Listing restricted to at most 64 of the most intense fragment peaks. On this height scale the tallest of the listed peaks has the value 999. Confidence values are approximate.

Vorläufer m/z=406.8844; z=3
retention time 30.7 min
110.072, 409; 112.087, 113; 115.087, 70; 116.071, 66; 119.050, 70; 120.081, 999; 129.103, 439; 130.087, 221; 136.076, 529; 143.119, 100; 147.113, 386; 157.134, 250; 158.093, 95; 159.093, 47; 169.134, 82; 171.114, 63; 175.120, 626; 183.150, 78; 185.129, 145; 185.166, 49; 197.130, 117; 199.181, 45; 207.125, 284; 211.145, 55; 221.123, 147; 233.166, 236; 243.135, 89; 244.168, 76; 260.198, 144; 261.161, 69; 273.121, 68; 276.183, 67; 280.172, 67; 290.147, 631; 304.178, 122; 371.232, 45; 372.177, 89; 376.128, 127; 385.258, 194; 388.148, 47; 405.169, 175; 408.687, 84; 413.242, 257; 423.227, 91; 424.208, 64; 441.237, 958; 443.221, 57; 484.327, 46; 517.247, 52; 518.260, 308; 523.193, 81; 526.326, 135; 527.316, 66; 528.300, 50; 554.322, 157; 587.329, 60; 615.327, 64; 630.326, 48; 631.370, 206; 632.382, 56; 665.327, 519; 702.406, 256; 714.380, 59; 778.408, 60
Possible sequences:
1. RFHIFLDDR [99%]
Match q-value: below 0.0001
Precursor neutral mass: 1217.631 Da
Order not fixed by the main ion series: R1-F2, L6-D7
Identified fragments:
mz,ion
120.08,imm F
441.24,b3
290.15,y2
175.12,y1
665.33,y5
110.07,imm H
518.26,y4
413.24,a3
233.17,int. IF-CO
554.32,b4
221.12,b3++
526.33,a4
304.18,b2
112.09,imm R-NH3
158.09,y1-NH3
423.23,b3-H2O
261.16,int. IF
273.12,y2-NH3
276.18,a2
424.21,b3-NH3
778.41,y6
388.15,y3-NH3

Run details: Proteins were proteolysed with trypsin. Dissociation method: HCD.